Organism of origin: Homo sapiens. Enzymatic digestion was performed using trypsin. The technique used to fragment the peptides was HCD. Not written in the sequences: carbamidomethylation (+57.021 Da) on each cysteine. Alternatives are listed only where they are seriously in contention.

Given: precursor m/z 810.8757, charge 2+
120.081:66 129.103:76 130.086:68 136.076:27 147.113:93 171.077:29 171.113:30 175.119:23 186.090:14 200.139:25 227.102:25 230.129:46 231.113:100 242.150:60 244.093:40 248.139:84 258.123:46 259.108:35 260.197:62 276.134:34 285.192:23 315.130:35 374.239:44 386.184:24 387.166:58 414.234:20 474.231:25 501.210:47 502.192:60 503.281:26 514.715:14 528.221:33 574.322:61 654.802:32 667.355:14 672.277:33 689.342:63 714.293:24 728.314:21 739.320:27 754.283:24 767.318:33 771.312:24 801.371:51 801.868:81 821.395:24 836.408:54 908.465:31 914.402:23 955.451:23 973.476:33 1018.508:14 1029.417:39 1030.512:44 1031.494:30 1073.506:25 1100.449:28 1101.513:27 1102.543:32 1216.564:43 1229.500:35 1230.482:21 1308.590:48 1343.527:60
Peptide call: QFQDAGHFDAENIK isolated at M+1 (probable)
Mods: none
Chemical formula: C71H102N20O24
Theoretical neutral mass: 1618.7376 Da
Bonds covered: 12 of 13
Protein's organism: Homo sapiens
Order taken from the database: Q1-F2
Peak assignments:
120.081 66 F immonium
129.103 76 y1-18
130.086 68 y1-17
136.076 27 unknown
147.113 93 y1
171.077 29 unknown
171.113 30 unknown
175.119 23 unknown
186.090 14 unknown
200.139 25 unknown
227.102 25 unknown
230.129 46 unknown
231.113 100 unknown
242.150 60 unknown
244.093 40 int(QD)
248.139 84 a2
258.123 46 b2-18
259.108 35 b2-17
260.197 62 y2
276.134 34 b2
285.192 23 unknown
315.130 35 int(QDA)
374.239 44 y3
386.184 24 b3-18
387.166 58 b3-17
414.234 20 unknown
474.231 25 unknown
501.210 47 b4-18
502.192 60 b4-17
503.281 26 y4
514.715 14 b9-18(2+)
528.221 33 unknown
574.322 61 y5
654.802 32 unknown
667.355 14 unknown
672.277 33 b12-17(2+)
689.342 63 y6
714.293 24 unknown
728.314 21 b13-18(2+)
739.320 27 unknown
754.283 24 unknown
767.318 33 b7-17
771.312 24 unknown
801.371 51 prec-18(2+)
801.868 81 prec-17(2+)
821.395 24 unknown
836.408 54 y7
908.465 31 unknown
914.402 23 unknown
955.451 23 y8-18
973.476 33 y8
1018.508 14 unknown
1029.417 39 b9-17
1030.512 44 y9
1031.494 30 unknown
1073.506 25 unknown
1100.449 28 b10-17
1101.513 27 y10
1102.543 32 unknown
1216.564 43 y11
1229.500 35 b11-17
1230.482 21 unknown
1308.590 48 unknown
1343.527 60 b12-17